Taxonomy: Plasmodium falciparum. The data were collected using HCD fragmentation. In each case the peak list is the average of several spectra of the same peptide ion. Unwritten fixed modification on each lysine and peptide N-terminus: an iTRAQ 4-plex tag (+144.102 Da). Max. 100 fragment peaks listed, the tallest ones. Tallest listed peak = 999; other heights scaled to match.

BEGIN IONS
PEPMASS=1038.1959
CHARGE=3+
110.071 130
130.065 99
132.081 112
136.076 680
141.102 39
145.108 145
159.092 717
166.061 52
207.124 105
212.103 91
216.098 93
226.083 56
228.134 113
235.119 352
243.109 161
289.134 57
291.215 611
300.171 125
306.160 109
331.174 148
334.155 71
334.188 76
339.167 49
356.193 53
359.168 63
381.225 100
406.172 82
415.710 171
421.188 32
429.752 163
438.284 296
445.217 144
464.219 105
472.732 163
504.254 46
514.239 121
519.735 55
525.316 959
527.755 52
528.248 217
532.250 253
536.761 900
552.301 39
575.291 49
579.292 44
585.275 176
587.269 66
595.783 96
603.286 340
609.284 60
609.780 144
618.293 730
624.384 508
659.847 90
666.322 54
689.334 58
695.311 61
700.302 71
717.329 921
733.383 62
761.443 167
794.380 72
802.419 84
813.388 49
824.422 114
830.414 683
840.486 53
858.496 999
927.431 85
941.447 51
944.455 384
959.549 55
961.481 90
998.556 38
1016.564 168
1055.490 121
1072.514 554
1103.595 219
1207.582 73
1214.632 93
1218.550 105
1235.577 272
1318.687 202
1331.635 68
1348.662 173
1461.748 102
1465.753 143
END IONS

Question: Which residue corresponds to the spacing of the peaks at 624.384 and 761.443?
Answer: The two peaks differ by 137.059; this matches histidine (H), residue mass 137.059.

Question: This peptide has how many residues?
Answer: 25 residues in total.

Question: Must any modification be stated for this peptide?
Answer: None.

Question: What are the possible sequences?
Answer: ADNSANLNQYLLWFSQSGTPHVSFK - 0.99

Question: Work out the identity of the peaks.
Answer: {"291.215": "y1", "438.284": "y2", "525.316": "y3", "624.384": "y4", "761.443": "y5", "381.225": "y5++", "858.496": "y6", "429.752": "y6++", "959.549": "y7", "1016.564": "y8", "1103.595": "y9", "552.301": "y9++", "1318.687": "y11", "659.847": "y11++", "1465.753": "y12", "733.383": "y12++", "331.174": "b2", "445.217": "b3", "532.250": "b4", "603.286": "b5", "717.329": "b6", "830.414": "b7", "944.455": "b8", "1072.514": "b9", "1235.577": "b10", "1348.662": "b11", "1461.748": "b12", "840.486": "y6-H2O", "998.556": "y8-H2O", "1214.632": "y10-NH3", "514.239": "b4-H2O", "585.275": "b5-H2O", "700.302": "b6-NH3", "813.388": "b7-NH3", "927.431": "b8-NH3", "1055.490": "b9-NH3", "1218.550": "b10-NH3", "1331.635": "b11-NH3", "504.254": "a4", "575.291": "a5", "689.334": "a6", "802.419": "a7", "1207.582": "a10", "207.124": "int(PH-CO)", "216.098": "int(SQ)", "228.134": "int(NL)", "235.119": "int(PH)", "243.109": "int(NQ)", "300.171": "int(LW)", "306.160": "int(WF-CO)", "334.155": "int(WF)", "334.188": "int(PHV)", "356.193": "int(LNQ)", "406.172": "int(NQY)", "421.188": "int(WFS)", "110.071": "imm H", "136.076": "imm Y", "159.092": "imm W", "145.108": "intact tag"}

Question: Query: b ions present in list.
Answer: b2, b3, b4, b5, b6, b7, b8, b9, b10, b11 and b12.